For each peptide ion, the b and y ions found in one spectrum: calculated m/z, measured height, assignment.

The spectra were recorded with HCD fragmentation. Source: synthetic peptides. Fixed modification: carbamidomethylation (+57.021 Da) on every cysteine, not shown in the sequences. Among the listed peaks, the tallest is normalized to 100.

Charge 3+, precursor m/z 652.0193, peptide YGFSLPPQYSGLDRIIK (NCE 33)
147.1128	5	y1
187.1441	1	y3++
221.0921	8	b2
260.1969	2	y2
368.1605	3	b3
455.1925	1	b4
529.3820	4	y4
568.2766	3	b5
596.8379	3	y10++
644.4090	1	y5
645.3643	19	y11++
693.8906	100	y12++
750.4327	3	y13++
793.9487	2	y14++
814.5145	3	y7
867.4828	1	y15++
895.9936	2	y16++
901.5466	7	y8
1064.6099	7	y9
1192.6685	3	y10
1289.7212	9	y11
1386.7739	7	y12

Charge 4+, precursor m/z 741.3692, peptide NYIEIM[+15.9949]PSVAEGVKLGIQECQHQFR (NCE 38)
175.1190	100	y1
278.1135	59	b2
322.1874	14	y2
391.1976	43	b3
520.2402	19	b4
587.3049	22	y4
708.3461	17	y11++
715.3634	14	y5
772.3936	27	y12++
850.4385	25	y14++
875.3941	19	y6
914.9598	17	y15++
950.4783	25	y16++
1004.4366	19	y7
1092.0549	46	y19++
1132.4952	35	y8
1302.6008	34	y10
1415.6848	22	y11
1543.7798	19	y12

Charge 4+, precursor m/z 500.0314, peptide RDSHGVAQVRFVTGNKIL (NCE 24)
132.1019	100	y1
185.0874	7	b5+++
187.1441	5	y3++
245.1860	30	y2
248.6168	25	b4++
277.1275	26	b5++
326.6617	33	b6++
362.1803	12	b7++
369.5320	4	b10+++
426.2096	9	b8++
451.5776	7	b12+++
485.2601	22	b13+++
504.2673	16	b14+++
542.2816	29	b15+++
546.9861	18	y15+++
584.9799	42	b16+++
622.6746	81	b17+++
637.8826	7	y11++
673.4012	33	y12++
676.8627	13	b12++
751.4461	22	y14++
755.8973	18	b14++
812.9188	39	b15++

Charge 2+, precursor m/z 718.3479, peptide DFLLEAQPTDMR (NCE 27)
175.1190	8	y1
263.1026	72	b2
306.1594	24	y2
376.1867	77	b3
489.2708	21	b4
618.3134	13	b5
619.2868	100	y5
689.3505	12	b6
747.3454	39	y6
818.3825	78	y7
947.4251	100	y8
1060.5092	59	y9
1173.5933	9	y10

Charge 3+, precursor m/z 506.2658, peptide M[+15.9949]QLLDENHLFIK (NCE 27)
147.1128	33	y1
260.1969	11	y2
276.1013	38	b2
329.2078	9	y5++
386.2292	17	y6++
389.1853	21	b3
407.2653	14	y3
450.7505	22	y7++
499.2240	10	b8++
502.2694	4	b4
508.2640	59	y8++
520.3494	15	y4
555.7661	9	b9++
564.8060	100	y9++
617.2963	4	b5
621.3481	65	y10++
629.3002	7	b10++
657.4083	7	y5
685.3774	4	y11++
746.3389	1	b6
771.4512	4	y6
860.3818	1	b7
900.4938	3	y7
1015.5208	11	y8
1128.6047	3	y9
1257.5933	1	b10